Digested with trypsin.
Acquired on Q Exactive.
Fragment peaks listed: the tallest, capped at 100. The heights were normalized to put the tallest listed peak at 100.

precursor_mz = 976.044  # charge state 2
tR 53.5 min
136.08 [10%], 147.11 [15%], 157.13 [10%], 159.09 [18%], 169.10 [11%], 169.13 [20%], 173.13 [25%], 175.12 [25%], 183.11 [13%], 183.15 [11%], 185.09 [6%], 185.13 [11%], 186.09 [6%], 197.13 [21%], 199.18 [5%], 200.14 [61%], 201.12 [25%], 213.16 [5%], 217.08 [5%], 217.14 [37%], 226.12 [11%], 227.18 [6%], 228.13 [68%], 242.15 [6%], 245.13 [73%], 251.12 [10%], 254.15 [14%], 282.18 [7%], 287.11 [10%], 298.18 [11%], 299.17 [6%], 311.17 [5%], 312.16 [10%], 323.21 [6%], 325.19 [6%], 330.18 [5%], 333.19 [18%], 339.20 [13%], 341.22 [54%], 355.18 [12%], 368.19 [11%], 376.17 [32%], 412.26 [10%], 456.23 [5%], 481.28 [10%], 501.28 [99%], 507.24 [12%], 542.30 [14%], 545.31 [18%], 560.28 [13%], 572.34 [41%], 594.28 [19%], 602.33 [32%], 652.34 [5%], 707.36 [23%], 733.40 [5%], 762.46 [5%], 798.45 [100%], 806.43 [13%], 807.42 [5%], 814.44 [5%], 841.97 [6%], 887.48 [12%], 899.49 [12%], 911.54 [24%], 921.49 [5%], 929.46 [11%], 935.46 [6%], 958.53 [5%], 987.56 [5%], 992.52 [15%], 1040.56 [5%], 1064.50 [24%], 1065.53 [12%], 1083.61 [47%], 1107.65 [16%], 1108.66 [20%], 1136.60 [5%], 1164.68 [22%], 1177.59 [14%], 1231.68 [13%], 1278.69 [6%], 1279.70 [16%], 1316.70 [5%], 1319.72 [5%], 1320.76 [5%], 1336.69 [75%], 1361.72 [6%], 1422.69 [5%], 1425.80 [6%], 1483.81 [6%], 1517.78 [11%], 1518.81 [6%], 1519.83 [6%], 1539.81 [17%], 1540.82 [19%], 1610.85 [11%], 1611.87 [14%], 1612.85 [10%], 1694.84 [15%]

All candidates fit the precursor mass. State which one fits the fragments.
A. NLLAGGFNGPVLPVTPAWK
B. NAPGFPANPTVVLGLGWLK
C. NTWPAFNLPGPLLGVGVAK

A

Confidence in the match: 99%
Marked peaks:
y1: 147.11
y2: 333.19
y4: 501.28
y5: 602.33
y7: 798.45
y8: 911.54
y10: 1107.65
y11: 1164.68
y13: 1425.80
y15: 1539.81
y16: 1610.85
b2: 228.13
b3: 341.22
b4: 412.26
b11: 1040.56
y14-NH3++: 733.40
b3-H2O: 323.21
b12-NH3: 1136.60
a2: 200.14
int AGG: 186.09
int LAG: 242.15
int GPV: 254.15
int PVT: 298.18
int LAGG: 299.17
int PAW: 355.18
int NGPV: 368.19
int TPAW: 456.23
immonium W: 159.09
y10 M+1: 1108.66
y15 M+1: 1540.82
y16 M+1: 1611.87